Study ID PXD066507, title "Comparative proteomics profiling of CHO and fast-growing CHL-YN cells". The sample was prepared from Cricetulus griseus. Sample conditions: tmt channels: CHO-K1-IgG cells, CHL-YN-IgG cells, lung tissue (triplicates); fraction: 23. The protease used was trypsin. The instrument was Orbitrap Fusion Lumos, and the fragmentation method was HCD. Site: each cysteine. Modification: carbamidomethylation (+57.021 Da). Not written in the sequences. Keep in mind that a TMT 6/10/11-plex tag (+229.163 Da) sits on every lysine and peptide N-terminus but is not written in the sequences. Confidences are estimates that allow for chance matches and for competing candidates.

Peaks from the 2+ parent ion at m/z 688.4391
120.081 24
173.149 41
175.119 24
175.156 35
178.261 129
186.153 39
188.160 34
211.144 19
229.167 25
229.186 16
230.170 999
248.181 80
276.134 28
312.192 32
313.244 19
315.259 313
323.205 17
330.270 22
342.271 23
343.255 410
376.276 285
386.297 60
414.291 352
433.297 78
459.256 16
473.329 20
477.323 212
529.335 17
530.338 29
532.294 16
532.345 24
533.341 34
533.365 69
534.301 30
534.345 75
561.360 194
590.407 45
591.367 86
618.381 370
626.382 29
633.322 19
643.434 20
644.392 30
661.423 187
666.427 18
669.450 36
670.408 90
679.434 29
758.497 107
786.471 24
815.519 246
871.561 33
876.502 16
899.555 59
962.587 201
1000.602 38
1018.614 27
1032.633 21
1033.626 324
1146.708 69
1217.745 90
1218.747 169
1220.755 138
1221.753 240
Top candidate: IAFGAPLTK
Confidence: 0.99
Runners-up: none in contention
PTMs: only the fixed ones
Molecular formula: C60[13C]8H112N12[15N]2O15
Theoretical neutral mass: 1374.8641 Da
Mass error: -0.3 ppm
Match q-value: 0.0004
From protein: Short-chain specific acyl-CoA dehydrogenase, mitochondrial (Acads, G3HI59)
Position in protein: 298-306
Taxon: Cricetulus griseus
Stretches of unproven order: A5-P6
Fragment ions: 376.276 y1 | 477.323 y2 | 590.407 y3 | 758.497 y5 | 815.519 y6 | 962.587 y7 | 1033.626 y8 | 343.255 b1 | 414.291 b2 | 561.360 b3 | 618.381 b4 | 786.471 b6 | 899.555 b7 | 1000.602 b8 | 669.450 y4-H2O | 315.259 a1 | 386.297 a2 | 533.365 a3 | 871.561 a7 | 679.434 precursor-H2O(2+) | 211.144 int(PL) | 276.134 int(AFG) | 312.192 int(PLT) | 120.081 immonium F | 230.170 intact tag